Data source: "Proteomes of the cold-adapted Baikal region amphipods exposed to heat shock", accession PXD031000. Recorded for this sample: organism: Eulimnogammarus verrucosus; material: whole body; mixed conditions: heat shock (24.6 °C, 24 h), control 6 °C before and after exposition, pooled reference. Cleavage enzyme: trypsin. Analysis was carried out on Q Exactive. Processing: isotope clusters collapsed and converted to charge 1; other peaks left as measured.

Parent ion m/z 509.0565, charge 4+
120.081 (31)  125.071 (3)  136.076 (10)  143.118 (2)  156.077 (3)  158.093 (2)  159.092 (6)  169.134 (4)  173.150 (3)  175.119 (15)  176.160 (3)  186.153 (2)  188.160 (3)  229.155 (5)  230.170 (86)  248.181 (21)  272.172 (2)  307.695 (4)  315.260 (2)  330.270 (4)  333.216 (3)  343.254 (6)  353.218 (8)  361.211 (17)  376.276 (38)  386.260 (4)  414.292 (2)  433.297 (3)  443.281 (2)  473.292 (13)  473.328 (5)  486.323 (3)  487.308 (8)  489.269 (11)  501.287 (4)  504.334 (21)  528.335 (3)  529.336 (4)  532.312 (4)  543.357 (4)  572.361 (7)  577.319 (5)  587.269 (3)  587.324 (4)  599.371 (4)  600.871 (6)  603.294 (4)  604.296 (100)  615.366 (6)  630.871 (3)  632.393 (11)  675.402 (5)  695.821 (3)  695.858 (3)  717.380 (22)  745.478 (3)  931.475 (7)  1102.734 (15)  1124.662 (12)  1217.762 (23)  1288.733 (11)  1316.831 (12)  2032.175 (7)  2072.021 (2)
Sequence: [TMT6plex]-MQDLVDK[TMT6plex]LQQK[TMT6plex], 0.99
PTMs: a TMT 6/10/11-plex tag on the N-terminus, a TMT 6/10/11-plex tag on K7 and a TMT 6/10/11-plex tag on K11; Chemical formula: C81[13C]12H160N19[15N]3O25S; Explained intensity: 66%; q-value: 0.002; Observed mass: 2032.197 Da
Peak labels:
120.081 (31)[?]  125.071 (3)[?]  136.076 (10)[?]  143.118 (2)[?]  156.077 (3)[?]  158.093 (2)[?]  159.092 (6)[?]  169.134 (4)[?]  173.150 (3)[?]  175.119 (15)[?]  176.160 (3)[?]  186.153 (2)[?]  188.160 (3)[?]  229.155 (5)[?]  230.170 (86)[cleaved tag]  248.181 (21)[?]  272.172 (2)[?]  307.695 (4)[?]  315.260 (2)[?]  330.270 (4)[?]  333.216 (3)[a1+]  343.254 (6)[?]  353.218 (8)[?]  361.211 (17)[b1+]  376.276 (38)[y1+]  386.260 (4)[?]  414.292 (2)[?]  433.297 (3)[?]  443.281 (2)[?]  473.292 (13)[internal DK[TMT6plex]]  473.328 (5)[?]  486.323 (3)[y2-H2O+]  487.308 (8)[y2-NH3+]  489.269 (11)[b2+]  501.287 (4)[?]  504.334 (21)[y2+]  528.335 (3)[?]  529.336 (4)[?]  532.312 (4)[?]  543.357 (4)[y5-NH3++]  572.361 (7)[internal VDK[TMT6plex]]  577.319 (5)[?]  587.269 (3)[b3-NH3+]  587.324 (4)[?]  599.371 (4)[?]  600.871 (6)[y6-NH3++]  603.294 (4)[?]  604.296 (100)[b3+]  615.366 (6)[y3-NH3+]  630.871 (3)[?]  632.393 (11)[y3+]  675.402 (5)[?]  695.821 (3)[?]  695.858 (3)[?]  717.380 (22)[b4+]  745.478 (3)[y4+]  931.475 (7)[b6+]  1102.734 (15)[y5+]  1124.662 (12)[?]  1217.762 (23)[y6+]  1288.733 (11)[b7+]  1316.831 (12)[y7+]  2032.175 (7)[?]  2072.021 (2)[?]